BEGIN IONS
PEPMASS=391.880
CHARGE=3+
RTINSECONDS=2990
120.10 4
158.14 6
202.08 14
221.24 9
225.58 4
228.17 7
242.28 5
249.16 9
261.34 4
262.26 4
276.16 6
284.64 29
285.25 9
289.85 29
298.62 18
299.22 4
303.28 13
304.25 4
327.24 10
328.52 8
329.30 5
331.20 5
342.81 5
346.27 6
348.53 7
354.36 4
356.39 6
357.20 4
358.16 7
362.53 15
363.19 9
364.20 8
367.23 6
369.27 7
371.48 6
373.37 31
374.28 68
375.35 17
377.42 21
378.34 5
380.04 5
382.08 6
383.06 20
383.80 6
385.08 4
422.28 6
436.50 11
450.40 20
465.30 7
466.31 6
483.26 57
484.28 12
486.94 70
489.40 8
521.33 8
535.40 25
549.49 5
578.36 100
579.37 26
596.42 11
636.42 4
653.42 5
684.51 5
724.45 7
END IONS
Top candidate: SNPSPIGAFGVK
Match confidence: near certain
Mods: none; Monoisotopic mass: 1172.6190 Da; Intensity explained: 50%; Neutral mass: 1172.618 Da; Order taken from the database: S1-N2, S4-P5, G10-K12
Peak annotations:
303.28  y3
450.40  y4
521.33  y5
578.36  y6
346.27  y7++
486.94  y10++
202.08  b2
299.22  b3
483.26  b5
596.42  b6
298.62  b6++
653.42  b7
327.24  b7++
724.45  b8
436.50  b9++
285.25  y3-H2O
289.85  y6++ or b6-H2O++
120.10  Imm-F
484.28  b5 M+1
579.37  y6 M+1

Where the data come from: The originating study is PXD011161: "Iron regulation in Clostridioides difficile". The sample was prepared from Clostridioides difficile 050-P50-2011. Experimental condition: material: cells (cytoplasmic proteome); genotype: wild type; treatment: high iron; dose: 15 µM iron; time: exponential growth phase; medium: Clostridium difficile minimal medium (CDMM). Proteolytic enzyme: trypsin. Instrument: LTQ Orbitrap Elite, CID. MS2 resolution: low (0.5 m/z tolerance).